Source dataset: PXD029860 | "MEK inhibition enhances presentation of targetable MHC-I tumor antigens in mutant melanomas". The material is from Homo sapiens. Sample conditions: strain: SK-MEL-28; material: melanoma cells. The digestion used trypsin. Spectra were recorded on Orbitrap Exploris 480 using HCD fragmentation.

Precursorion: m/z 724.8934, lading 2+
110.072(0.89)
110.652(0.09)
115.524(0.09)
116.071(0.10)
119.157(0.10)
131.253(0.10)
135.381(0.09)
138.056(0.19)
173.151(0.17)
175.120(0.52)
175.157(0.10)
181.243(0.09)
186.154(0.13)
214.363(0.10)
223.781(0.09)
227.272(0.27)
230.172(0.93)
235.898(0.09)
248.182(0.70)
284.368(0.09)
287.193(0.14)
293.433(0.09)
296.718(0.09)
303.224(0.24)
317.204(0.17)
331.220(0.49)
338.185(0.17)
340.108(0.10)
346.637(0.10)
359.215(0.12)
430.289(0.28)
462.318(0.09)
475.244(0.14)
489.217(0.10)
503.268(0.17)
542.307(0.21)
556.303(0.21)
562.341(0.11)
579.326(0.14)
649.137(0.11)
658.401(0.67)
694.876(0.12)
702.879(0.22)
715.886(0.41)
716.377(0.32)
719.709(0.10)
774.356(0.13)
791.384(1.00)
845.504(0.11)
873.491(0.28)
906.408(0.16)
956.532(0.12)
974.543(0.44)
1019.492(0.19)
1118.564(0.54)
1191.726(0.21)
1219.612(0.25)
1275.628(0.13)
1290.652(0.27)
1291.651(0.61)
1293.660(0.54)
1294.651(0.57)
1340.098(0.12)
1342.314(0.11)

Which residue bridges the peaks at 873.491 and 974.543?
Gap of 101.052 observed, consistent with residue mass 101.048 for threonine (T).

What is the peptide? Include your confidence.
[TMT6plex]-TVIDSQTHYR
Certainty: 99%
Not ruled out: none found

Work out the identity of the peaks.
y1 (175.120), y2 (338.185), y3 (475.244), y6 (791.384), y7 (906.408), y8 (1019.492), y9 (1118.564), b1 (331.220), b2 (430.289), b4 (658.401), b6 (873.491), b7 (974.543), b8^2 (556.303), y6-17 (774.356), b7-18 (956.532), a1 (303.224), a6 (845.504), parent-18^2 (715.886), parent-17^2 (716.377), immonium H (110.072), whole tag (230.172)

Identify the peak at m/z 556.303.
Identity of m/z 556.303: b8^2 - the first 8 residues (TVIDSQTH), charge 2+.

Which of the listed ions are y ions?
y1, y2, y3, y6, y7, y8 and y9.